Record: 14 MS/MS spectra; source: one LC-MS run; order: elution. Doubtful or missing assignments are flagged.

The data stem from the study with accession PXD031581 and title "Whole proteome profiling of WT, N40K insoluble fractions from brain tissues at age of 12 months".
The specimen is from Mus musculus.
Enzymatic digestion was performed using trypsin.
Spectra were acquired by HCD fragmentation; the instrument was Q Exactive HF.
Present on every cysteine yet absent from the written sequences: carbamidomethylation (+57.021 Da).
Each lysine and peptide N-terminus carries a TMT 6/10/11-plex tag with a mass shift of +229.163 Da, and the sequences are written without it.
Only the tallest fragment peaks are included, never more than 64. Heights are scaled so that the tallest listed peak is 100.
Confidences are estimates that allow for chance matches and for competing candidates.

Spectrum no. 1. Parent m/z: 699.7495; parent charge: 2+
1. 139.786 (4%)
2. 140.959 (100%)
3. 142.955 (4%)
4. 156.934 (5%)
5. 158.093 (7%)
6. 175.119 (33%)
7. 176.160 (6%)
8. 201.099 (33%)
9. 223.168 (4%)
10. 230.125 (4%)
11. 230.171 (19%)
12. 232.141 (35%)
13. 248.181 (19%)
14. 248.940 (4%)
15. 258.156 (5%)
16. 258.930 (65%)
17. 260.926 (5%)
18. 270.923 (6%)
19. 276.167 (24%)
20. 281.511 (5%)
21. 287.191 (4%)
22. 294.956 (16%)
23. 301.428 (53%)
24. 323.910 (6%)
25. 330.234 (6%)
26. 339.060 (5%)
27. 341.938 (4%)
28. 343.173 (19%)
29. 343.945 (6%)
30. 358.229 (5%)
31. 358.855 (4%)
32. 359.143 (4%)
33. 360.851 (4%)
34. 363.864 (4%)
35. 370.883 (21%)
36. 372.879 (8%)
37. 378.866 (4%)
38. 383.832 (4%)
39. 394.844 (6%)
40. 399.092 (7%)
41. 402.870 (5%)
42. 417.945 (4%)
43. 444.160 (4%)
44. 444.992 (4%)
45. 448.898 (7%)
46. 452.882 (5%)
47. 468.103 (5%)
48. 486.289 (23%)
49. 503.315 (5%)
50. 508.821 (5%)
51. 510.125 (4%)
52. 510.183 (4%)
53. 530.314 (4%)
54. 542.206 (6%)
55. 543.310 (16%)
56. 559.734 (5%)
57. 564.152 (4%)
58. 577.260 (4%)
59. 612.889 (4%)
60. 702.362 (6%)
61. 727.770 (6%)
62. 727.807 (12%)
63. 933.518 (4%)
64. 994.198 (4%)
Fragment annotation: none
Ranking: not identified

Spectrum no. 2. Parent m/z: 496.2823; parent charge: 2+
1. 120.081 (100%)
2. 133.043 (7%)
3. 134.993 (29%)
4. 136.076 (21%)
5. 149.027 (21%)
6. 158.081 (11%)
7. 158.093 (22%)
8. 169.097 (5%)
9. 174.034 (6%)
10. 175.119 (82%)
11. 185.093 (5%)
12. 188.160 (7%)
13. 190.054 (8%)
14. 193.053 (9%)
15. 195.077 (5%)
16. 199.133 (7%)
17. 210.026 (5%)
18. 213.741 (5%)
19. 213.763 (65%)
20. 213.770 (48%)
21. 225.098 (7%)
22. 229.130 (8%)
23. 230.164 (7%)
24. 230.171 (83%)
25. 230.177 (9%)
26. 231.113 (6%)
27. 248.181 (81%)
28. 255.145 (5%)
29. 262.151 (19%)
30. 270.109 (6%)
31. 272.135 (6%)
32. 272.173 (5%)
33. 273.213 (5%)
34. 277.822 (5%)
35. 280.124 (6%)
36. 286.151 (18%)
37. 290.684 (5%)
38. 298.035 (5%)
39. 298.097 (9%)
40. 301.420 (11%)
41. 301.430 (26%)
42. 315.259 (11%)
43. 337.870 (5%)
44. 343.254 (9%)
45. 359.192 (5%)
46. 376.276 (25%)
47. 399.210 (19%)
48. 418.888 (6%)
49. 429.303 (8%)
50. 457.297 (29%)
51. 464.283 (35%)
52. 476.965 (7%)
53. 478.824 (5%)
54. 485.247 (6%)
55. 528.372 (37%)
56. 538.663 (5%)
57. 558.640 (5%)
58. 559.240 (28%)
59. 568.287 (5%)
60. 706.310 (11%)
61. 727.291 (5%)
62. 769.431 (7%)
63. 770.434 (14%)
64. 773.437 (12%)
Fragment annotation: none
Ranking: not identified

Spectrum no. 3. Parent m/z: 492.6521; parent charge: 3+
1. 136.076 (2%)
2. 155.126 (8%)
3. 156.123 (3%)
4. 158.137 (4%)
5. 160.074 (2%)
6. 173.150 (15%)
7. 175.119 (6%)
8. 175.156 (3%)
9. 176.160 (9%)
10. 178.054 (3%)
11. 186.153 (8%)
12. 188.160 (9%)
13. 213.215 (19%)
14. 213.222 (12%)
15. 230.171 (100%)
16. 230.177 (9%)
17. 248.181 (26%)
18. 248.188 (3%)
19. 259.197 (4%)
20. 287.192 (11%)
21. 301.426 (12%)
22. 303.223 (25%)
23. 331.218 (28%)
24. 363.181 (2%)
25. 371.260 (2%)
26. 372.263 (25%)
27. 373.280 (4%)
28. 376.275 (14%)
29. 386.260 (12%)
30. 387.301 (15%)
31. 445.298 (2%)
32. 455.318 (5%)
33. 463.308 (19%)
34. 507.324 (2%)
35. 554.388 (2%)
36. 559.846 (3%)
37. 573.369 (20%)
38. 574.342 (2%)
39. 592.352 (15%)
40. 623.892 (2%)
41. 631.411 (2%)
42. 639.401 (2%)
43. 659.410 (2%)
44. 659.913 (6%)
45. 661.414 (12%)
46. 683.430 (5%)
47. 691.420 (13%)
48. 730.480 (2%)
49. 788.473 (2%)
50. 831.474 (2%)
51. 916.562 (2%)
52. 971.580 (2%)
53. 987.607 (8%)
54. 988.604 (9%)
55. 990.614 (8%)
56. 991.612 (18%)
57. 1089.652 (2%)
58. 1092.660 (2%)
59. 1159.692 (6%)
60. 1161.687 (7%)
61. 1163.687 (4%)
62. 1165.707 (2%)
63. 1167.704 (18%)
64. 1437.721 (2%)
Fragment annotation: {"y1": 376.275, "y2": 463.308, "y3": 592.352, "y4": 691.420, "y6^2": 573.369, "b1": 331.218, "b5^2": 507.324, "y2-18": 445.298, "y3-18": 574.342, "a1": 303.223, "PKV internal": 554.388, "PKVE internal": 683.430, "intact tag": 230.171}
Ranking:
  TPKVESK - fairly high
Taxon: Mus musculus

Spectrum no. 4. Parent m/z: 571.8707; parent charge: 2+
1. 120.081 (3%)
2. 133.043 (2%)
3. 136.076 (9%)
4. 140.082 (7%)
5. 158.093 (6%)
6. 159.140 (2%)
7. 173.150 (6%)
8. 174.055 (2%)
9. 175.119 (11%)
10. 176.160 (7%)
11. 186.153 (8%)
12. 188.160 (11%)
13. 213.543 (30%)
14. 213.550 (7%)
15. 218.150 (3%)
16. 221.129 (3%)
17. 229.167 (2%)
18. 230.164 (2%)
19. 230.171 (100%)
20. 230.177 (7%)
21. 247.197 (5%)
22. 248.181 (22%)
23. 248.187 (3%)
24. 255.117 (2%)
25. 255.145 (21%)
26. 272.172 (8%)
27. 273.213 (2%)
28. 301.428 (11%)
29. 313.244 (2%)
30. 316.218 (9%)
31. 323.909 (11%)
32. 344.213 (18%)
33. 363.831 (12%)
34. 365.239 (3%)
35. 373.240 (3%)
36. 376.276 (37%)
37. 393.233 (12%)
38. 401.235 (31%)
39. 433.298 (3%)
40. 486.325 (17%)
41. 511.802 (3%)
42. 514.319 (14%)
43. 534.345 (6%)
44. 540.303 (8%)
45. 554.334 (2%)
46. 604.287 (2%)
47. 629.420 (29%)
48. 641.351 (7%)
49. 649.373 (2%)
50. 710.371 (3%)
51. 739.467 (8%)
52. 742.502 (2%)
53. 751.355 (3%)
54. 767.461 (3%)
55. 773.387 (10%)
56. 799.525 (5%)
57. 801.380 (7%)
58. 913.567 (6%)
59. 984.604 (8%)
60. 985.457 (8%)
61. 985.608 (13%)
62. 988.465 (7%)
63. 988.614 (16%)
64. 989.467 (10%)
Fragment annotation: {"y1": 376.276, "y4": 629.420, "y5": 742.502, "y6": 799.525, "b1": 344.213, "b2": 401.235, "b3": 514.319, "b6": 767.461, "a1": 316.218, "a2": 373.240, "a3": 486.325, "a6": 739.467, "intact tag": 230.171}
Ranking:
  NGLGPVK - very low

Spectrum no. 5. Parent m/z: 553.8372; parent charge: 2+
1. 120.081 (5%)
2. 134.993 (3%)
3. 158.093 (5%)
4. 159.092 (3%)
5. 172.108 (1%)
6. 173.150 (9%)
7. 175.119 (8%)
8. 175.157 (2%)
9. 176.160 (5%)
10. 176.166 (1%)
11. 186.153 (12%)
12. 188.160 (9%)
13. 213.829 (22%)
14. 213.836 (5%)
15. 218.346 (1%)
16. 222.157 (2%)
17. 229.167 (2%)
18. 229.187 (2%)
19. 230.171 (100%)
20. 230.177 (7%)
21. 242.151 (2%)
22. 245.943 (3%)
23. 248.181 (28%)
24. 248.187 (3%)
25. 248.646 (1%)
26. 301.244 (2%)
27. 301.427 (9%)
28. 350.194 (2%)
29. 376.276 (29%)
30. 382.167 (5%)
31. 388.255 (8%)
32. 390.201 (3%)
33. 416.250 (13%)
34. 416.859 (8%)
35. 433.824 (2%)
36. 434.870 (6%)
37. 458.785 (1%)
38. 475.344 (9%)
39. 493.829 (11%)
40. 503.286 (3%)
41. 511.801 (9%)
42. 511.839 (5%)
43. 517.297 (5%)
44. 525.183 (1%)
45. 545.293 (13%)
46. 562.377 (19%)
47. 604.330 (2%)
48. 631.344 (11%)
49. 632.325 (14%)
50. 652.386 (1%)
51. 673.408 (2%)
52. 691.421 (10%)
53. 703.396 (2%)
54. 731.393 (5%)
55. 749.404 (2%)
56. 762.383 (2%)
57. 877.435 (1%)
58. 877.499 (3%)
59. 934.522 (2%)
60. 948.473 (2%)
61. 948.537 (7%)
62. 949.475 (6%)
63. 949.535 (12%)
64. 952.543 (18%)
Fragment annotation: none
Ranking: not identified

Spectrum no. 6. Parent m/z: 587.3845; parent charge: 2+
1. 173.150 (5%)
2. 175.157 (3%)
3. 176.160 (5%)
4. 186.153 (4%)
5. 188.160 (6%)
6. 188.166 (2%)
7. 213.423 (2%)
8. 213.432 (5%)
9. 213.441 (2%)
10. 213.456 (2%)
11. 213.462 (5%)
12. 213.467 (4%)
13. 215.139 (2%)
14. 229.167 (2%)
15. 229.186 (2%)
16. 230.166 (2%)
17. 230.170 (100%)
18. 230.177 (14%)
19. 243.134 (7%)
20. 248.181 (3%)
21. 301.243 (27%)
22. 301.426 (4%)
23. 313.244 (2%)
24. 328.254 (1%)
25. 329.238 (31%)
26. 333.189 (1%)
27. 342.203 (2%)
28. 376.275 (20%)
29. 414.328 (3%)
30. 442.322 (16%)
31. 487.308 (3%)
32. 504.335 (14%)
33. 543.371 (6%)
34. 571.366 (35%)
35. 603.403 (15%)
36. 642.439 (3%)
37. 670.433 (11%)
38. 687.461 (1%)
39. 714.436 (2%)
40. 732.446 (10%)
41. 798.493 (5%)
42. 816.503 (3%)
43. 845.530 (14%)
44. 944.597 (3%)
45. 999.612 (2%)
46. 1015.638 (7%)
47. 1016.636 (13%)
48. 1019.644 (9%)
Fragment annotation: {"y1": 376.275, "y3": 504.335, "y5": 732.446, "y6": 845.530, "b1": 329.238, "b2": 442.322, "b4": 670.433, "b6": 798.493, "y3-17": 487.308, "y5-18": 714.436, "a1": 301.243, "a2": 414.328, "a4": 642.439, "ILD internal": 342.203, "intact tag": 230.170}
Ranking:
  VILDGAK - very low

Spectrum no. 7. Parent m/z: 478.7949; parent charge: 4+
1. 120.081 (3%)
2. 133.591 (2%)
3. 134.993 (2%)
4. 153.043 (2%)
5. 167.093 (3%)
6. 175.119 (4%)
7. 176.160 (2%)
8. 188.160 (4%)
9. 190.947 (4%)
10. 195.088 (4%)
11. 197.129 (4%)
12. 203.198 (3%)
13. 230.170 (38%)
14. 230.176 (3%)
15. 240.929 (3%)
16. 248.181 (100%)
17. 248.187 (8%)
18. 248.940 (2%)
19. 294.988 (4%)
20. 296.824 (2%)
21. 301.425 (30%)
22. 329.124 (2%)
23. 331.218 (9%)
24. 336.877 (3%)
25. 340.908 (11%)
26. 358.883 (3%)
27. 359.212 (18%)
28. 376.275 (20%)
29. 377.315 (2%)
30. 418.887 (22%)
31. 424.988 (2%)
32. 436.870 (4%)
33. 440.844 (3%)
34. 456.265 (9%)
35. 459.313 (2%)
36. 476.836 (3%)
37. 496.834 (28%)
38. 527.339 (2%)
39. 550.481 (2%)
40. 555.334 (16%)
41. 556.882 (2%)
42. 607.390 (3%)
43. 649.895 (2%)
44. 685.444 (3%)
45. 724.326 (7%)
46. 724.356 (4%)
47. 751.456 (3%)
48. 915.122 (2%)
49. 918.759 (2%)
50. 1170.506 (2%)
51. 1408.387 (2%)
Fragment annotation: none
Ranking: no peptide assigned

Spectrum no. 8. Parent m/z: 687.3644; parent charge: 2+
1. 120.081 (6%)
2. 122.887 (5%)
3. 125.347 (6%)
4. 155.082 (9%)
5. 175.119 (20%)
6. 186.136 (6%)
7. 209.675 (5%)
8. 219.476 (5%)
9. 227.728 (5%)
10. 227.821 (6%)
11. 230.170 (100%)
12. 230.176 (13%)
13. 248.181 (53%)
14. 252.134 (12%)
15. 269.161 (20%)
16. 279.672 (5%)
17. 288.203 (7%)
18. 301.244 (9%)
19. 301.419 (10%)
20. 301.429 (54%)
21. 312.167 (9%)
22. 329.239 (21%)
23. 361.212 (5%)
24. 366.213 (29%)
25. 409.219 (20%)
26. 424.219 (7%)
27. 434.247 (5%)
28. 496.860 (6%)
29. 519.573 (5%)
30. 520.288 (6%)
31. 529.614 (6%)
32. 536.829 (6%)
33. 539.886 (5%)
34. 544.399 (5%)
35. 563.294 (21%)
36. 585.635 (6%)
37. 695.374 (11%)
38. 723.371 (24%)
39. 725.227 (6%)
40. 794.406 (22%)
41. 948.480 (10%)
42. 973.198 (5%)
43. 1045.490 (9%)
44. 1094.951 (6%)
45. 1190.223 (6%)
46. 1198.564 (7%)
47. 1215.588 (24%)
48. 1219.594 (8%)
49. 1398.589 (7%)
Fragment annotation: {"y1": 175.119, "y10": 1045.490, "b1": 329.239, "b4": 723.371, "b5": 794.406, "b7": 948.480, "y3-17": 312.167, "y4-17": 409.219, "y6-17": 563.294, "a1": 301.244, "a4": 695.374, "PGP internal": 252.134, "immonium F": 120.081, "intact tag": 230.170}
Ranking:
  VSFCAPGPPGR - fairly high

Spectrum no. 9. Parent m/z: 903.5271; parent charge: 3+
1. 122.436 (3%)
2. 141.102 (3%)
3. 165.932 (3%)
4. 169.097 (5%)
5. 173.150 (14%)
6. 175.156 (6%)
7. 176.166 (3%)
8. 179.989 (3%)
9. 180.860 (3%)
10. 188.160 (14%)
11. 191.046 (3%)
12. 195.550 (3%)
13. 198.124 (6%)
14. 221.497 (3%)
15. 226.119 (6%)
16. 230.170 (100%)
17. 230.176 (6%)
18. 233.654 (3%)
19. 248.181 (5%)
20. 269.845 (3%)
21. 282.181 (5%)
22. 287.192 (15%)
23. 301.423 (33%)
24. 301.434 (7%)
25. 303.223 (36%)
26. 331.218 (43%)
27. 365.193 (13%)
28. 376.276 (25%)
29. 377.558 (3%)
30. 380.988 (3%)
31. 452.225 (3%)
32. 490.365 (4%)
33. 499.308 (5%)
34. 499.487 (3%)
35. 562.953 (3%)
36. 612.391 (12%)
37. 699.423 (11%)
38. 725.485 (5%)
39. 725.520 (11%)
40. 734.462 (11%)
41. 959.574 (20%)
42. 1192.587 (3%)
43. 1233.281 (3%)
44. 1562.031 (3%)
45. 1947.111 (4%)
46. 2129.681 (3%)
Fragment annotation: none
Ranking: no reliable match

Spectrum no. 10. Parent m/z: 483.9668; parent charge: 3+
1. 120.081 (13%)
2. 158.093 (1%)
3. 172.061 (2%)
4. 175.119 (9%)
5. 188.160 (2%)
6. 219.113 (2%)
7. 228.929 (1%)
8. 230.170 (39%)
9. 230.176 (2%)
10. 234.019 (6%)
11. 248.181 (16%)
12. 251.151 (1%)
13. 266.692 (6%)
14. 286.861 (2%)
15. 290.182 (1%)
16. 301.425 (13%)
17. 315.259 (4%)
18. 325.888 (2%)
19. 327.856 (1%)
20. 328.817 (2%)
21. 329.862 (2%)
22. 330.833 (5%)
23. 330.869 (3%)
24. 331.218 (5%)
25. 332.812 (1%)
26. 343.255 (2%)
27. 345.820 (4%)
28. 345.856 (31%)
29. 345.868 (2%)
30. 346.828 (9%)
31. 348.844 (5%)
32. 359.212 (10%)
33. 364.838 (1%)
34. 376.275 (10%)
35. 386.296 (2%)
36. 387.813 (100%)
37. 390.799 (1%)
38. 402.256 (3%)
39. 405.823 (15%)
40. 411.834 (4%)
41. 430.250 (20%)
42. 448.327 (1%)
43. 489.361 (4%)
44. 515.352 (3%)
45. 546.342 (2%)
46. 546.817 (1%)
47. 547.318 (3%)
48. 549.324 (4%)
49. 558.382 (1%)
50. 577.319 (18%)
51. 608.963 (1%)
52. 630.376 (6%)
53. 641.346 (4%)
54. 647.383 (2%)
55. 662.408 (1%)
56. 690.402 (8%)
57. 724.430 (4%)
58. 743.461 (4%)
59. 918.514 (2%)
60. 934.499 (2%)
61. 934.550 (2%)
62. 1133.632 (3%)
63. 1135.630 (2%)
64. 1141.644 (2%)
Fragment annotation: {"y1": 376.275, "y2^2": 266.692, "y7^2": 546.342, "b1": 359.212, "b2": 430.250, "b3": 577.319, "b4": 690.402, "b6": 918.514, "y2-17": 515.352, "y3-17": 630.376, "y4-17": 743.461, "a1": 331.218, "a2": 402.256, "a3": 549.324, "a4": 662.408, "immonium F": 120.081, "intact tag": 230.170}
Ranking:
  EAFLLDRK - fairly high
Taxon: Mus musculus

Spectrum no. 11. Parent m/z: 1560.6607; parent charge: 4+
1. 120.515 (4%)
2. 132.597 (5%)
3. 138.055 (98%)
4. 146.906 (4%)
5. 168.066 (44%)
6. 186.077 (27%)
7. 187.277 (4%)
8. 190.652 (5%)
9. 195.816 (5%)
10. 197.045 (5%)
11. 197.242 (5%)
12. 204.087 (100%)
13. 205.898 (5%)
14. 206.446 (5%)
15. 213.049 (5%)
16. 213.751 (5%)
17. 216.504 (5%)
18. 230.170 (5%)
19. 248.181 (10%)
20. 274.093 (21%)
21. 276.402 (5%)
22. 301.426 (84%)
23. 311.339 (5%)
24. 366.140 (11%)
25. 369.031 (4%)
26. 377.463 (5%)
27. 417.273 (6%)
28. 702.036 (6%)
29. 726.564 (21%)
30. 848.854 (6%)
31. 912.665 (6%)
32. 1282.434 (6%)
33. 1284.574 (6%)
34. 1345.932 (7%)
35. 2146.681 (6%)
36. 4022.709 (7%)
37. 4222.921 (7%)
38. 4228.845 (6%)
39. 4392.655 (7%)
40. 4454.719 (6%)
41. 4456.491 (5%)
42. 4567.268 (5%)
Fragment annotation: none
Ranking: no reliable match

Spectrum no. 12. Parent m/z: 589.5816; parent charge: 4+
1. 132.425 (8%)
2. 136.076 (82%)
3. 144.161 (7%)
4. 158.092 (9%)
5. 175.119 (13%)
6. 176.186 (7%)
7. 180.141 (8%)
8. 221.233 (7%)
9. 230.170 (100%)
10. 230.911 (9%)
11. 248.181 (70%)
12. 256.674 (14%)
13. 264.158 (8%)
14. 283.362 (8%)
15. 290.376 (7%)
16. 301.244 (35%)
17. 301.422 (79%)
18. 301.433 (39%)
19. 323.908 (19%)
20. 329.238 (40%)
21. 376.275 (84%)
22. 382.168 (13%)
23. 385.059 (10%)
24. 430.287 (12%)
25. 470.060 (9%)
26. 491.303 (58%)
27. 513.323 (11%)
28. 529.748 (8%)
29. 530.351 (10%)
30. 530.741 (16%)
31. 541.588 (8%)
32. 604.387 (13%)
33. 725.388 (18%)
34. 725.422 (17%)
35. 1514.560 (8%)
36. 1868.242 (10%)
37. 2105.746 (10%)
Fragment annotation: none
Ranking: unknown

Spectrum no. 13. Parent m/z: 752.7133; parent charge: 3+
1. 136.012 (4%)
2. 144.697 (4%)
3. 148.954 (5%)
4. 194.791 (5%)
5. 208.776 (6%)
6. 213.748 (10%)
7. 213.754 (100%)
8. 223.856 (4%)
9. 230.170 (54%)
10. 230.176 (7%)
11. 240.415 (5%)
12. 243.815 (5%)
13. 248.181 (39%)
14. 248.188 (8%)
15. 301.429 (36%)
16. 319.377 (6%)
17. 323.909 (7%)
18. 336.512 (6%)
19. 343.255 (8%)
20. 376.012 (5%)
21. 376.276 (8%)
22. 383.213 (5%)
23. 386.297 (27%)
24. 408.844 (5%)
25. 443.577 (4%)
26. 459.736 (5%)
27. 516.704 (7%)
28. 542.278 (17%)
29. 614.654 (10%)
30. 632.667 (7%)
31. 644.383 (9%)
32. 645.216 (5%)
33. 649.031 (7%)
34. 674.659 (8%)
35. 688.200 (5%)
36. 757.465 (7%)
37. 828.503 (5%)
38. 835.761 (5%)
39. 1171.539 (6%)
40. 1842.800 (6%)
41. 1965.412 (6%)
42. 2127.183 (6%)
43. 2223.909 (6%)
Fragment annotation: none
Ranking: unknown

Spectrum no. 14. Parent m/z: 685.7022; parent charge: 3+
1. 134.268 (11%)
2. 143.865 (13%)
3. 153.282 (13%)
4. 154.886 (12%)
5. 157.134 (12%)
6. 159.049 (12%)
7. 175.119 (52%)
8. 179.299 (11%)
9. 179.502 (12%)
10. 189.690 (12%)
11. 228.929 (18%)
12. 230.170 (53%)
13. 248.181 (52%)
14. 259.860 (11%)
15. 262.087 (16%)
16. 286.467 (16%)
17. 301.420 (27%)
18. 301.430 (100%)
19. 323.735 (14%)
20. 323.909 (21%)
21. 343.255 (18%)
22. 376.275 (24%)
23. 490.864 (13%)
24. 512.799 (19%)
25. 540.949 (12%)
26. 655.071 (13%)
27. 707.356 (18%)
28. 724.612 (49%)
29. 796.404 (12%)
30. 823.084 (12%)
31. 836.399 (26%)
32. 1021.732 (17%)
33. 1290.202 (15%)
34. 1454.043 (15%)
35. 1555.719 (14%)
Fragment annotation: none
Ranking: not identified